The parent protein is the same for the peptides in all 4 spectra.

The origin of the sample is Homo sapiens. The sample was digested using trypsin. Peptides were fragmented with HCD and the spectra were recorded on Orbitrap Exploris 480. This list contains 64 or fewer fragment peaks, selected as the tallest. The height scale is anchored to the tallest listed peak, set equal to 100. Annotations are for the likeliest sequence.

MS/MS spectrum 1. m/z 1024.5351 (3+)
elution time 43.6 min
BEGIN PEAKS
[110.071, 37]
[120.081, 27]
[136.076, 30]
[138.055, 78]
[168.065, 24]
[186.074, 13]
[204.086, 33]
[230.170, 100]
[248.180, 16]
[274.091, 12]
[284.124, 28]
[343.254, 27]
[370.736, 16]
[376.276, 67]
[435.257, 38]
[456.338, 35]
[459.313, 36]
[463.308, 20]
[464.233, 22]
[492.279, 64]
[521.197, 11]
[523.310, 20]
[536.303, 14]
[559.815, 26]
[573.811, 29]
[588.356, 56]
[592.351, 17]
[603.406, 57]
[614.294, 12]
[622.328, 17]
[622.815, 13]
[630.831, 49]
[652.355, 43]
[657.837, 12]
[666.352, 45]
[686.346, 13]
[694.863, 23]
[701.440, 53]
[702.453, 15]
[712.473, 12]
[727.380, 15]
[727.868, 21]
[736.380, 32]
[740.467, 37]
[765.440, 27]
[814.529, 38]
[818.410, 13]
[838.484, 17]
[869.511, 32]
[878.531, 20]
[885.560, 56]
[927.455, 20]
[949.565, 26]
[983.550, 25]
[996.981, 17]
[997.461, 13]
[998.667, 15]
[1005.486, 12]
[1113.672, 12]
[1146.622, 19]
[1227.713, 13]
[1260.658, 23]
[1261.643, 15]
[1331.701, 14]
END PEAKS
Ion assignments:
376.28 y1
523.31 y2
652.36 y3
765.44 y4
878.53 y5
949.57 y6
343.25 b1
456.34 b2
603.41 b3
740.47 b4
370.74 b4 2+
869.51 b5
435.26 b5 2+
983.55 b6
492.28 b6 2+
1146.62 b7
573.81 b7 2+
1260.66 b8
630.83 b8 2+
1331.70 b9
666.35 b9 2+
694.86 b10 2+
1005.49 b15 2+
459.31 y2-CH4SO
588.36 y3-CH4SO
701.44 y4-CH4SO
814.53 y5-CH4SO
885.56 y6-CH4SO
1113.67 y8-CH4SO
1227.71 y9-CH4SO
622.33 b8-NH3 2+
657.84 b9-NH3 2+
686.35 b10-NH3 2+
736.38 b11-H2O 2+
818.41 b12-NH3 2+
996.98 b15-NH3 2+
712.47 a4
521.20 internal ENYN
110.07 imm. H
120.08 imm. F
136.08 imm. Y
230.17 tag ion
Hits:
#1 (+229.16)-IIFHENYNAGTYQNDIALIEM(+15.99)K(+229.16) [confident]

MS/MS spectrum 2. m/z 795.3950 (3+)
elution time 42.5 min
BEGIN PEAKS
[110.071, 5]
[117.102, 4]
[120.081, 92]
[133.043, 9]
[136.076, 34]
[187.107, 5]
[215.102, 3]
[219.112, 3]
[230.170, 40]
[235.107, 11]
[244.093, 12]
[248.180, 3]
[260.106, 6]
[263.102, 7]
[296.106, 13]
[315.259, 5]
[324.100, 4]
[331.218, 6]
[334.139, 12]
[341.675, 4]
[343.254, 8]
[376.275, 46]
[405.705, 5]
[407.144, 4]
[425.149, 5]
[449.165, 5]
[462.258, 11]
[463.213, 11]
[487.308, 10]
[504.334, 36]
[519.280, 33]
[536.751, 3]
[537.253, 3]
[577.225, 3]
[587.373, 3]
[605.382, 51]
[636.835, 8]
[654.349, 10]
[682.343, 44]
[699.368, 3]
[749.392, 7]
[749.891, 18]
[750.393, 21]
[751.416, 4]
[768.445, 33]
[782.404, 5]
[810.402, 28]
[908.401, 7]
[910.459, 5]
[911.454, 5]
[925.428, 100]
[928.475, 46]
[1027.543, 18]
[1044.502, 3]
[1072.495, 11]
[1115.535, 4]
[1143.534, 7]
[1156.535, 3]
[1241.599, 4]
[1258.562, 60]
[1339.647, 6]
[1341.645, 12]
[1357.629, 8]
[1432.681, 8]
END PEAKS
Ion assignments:
376.28 y1
504.33 y2
605.38 y3
768.45 y4
928.48 y5
1027.54 y6
331.22 b1
462.26 b2
519.28 b3
682.34 b4
810.40 b5
925.43 b6
1072.50 b7
1143.53 b8
1258.56 b9
1357.63 b10
487.31 y2-NH3
587.37 y3-H2O
751.42 y4-NH3
910.46 y5-H2O
911.45 y5-NH3
908.40 b6-NH3
654.35 a4
782.40 a5
1044.50 a7
1115.54 a8
187.11 internal DV-CO
215.10 internal DV
219.11 internal FA
235.11 internal DF-CO
244.09 internal QD
260.11 internal VC(+57.02)
263.10 internal DF
296.11 internal C(+57.02)Y-CO
324.10 internal C(+57.02)Y
334.14 internal DFA
425.15 internal C(+57.02)YT
449.17 internal DFAD
120.08 imm. F
133.04 imm. C(cam)
136.08 imm. Y
230.17 tag ion
Hits:
#1 (+229.16)-TMGYQDFADVVC(+57.02)YTQK(+229.16) [confident]

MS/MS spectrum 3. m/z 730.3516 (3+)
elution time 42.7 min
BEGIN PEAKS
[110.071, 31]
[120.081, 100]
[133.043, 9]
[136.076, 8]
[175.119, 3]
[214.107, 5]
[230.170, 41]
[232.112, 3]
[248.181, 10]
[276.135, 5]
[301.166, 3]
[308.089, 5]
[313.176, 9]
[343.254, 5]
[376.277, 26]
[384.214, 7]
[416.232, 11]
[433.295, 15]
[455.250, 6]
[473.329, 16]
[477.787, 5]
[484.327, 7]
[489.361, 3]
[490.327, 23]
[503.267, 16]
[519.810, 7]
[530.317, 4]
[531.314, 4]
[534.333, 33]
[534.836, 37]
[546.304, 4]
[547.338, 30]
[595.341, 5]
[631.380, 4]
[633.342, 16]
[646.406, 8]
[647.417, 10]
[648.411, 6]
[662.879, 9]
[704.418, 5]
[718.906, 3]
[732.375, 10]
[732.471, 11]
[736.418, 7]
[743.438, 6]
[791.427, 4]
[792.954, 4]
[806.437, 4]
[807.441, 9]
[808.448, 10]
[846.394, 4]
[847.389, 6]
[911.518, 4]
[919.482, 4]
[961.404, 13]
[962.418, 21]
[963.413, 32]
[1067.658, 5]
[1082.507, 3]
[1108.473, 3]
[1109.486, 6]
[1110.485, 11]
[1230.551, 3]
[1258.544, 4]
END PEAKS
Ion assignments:
376.28 y1
433.30 y2
547.34 y3
646.41 y4
806.44 y5
416.23 b2
503.27 b3
846.39 b6
961.40 b7
1108.47 b8
530.32 y3-NH3
120.08 imm. F
133.04 imm. C(cam)
230.17 tag ion
Hits:
#1 (+229.16)-ADSPMDDFFQC(+57.02)VNGK(+229.16) [confident]

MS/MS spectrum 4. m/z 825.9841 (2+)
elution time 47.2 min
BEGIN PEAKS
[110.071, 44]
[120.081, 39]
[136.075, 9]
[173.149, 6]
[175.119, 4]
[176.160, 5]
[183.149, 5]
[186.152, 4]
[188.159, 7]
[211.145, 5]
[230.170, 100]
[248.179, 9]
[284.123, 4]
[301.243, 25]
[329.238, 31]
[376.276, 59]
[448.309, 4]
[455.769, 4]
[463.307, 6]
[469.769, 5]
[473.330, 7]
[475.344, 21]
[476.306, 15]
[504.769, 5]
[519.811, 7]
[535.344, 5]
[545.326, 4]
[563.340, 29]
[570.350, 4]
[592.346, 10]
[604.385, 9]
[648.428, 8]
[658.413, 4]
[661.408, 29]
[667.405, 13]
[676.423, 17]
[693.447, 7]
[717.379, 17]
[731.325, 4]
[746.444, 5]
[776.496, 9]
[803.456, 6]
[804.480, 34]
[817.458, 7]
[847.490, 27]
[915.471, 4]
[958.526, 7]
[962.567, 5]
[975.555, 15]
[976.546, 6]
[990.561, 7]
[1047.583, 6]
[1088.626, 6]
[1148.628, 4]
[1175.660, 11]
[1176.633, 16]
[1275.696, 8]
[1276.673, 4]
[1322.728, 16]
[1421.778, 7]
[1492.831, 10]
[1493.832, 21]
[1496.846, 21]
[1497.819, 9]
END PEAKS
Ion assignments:
376.28 y1
475.34 y2
604.39 y3
661.41 y4
847.49 y5
975.56 y6
1088.63 y7
1175.66 y8
1322.73 y9
329.24 b1
476.31 b2
563.34 b3
676.42 b4
804.48 b5
990.56 b6
1047.58 b7
1176.63 b8
1275.70 b9
958.53 y6-NH3
545.33 b3-H2O
658.41 b4-H2O
301.24 a1
448.31 a2
535.34 a3
648.43 a4
962.57 a6
1148.63 a8
120.08 imm. F
230.17 tag ion
Hits:
#1 (+229.16)-VFSLQWGEVK(+229.16) [confident]

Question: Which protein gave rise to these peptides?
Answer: Complement factor I (CFI, P05156).

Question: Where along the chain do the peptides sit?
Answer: TMGYQDFADVVCYTQK (203-218), ADSPMDDFFQCVNGK (219-233), IIFHENYNAGTYQNDIALIEMK (415-436), VFSLQWGEVK (481-490).

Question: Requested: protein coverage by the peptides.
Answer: 11%, that is 63 of 583 residues.